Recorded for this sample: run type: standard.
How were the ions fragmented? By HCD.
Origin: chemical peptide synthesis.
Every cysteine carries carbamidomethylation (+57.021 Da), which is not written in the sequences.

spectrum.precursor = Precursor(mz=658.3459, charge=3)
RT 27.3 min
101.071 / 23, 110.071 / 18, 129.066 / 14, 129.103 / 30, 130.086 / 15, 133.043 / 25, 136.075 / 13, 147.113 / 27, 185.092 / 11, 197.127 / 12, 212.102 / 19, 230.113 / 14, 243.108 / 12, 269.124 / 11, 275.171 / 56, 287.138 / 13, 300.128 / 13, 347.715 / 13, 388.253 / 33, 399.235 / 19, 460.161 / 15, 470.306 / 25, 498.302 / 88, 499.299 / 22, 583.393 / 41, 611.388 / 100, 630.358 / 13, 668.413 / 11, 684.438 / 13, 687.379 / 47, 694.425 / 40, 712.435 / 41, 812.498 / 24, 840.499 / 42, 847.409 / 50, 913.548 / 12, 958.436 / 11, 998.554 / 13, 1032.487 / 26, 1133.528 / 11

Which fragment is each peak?
y1: 147.113
y3: 275.171
y4: 388.253
y6: 630.358
y7: 687.379
y8: 847.409
y10: 1032.487
y11: 1133.528
b3: 399.235
b4: 498.302
b5: 611.388
b6: 712.435
b7: 840.499
b9: 998.554
y1-18: 129.103
y1-17: 130.086
y9-17: 958.436
b2-17: 269.124
b6-18: 694.425
b6-18(2+): 347.715
a4: 470.306
a5: 583.393
a6: 684.438
a7: 812.498
internal GA: 129.066
internal TQ-18: 212.102
internal TQ: 230.113
internal NQ: 243.108
internal GNQ: 300.128
internal QCGN: 460.161
imm Q: 101.071
imm C(cam): 133.043

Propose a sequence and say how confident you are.
REIVLTQTGQCGNQIGAK (prob. 99%)

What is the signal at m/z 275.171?
The signal at m/z 275.171 corresponds to y3, namely the last 3 residues (GAK), charge 1+.

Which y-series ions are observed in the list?
y1, y3, y4, y6, y7, y8, y10 and y11.